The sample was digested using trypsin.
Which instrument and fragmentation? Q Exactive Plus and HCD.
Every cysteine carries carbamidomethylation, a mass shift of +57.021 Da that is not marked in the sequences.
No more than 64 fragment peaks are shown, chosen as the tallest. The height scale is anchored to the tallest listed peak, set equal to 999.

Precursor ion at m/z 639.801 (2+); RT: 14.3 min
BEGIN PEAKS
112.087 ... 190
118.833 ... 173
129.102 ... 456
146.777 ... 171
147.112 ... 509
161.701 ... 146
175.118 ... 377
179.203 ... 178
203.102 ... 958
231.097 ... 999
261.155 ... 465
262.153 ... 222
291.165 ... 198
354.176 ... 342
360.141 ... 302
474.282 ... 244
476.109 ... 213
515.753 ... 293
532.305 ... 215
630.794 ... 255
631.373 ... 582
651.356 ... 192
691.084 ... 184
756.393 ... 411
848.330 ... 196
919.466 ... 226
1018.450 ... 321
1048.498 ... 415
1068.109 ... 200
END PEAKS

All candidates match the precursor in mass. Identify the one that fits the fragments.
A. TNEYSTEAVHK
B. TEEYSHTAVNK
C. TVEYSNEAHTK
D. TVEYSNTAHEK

Answer: B

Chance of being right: 99%
Marked peaks: 147.112 = y1 | 261.155 = y2 | 532.305 = y5 | 756.393 = y7 | 919.466 = y8 | 1048.498 = y9 | 231.097 = b2 | 360.141 = b3 | 848.330 = b7 | 1018.450 = b9 | 129.102 = y1-H2O | 651.356 = y6-H2O | 515.753 = y9-H2O++ | 203.102 = a2 | 630.794 = precursor-H2O++